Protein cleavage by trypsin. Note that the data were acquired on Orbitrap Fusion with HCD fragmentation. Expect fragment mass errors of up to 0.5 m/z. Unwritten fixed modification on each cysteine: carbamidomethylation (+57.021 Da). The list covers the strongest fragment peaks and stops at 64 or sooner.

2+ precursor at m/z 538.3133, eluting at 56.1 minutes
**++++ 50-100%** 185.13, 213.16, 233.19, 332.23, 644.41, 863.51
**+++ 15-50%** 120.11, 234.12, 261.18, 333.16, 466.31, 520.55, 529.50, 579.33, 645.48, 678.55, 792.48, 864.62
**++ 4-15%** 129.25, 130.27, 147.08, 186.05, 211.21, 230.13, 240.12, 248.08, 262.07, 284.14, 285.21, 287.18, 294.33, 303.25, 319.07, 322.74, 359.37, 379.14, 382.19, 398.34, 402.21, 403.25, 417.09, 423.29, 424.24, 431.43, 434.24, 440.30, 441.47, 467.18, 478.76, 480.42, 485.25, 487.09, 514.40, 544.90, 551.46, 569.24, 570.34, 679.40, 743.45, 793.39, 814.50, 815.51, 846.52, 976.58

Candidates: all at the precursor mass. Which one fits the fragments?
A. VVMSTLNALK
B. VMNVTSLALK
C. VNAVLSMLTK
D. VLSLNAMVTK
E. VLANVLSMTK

Option E. b and y ions with a match: 3 for A, 4 for B, 6 for C, 7 for D and 12 for E.

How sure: very strong, 99%
Ion assignments:
y1+: 147.08
a2+: 185.13
b2+: 213.16
y2-H2O+: 230.13
y2+: 248.08
b3+: 284.14
y3+: 379.14
b4+: 398.34
y4+: 466.31
y4+ isotope: 467.18
p-H2O++: 529.50
y5+: 579.33
y6+: 678.55
y7+: 792.48
y7+ isotope: 793.39
y8-NH3+: 846.52
y8+: 863.51
y8+ isotope: 864.62
y9+: 976.58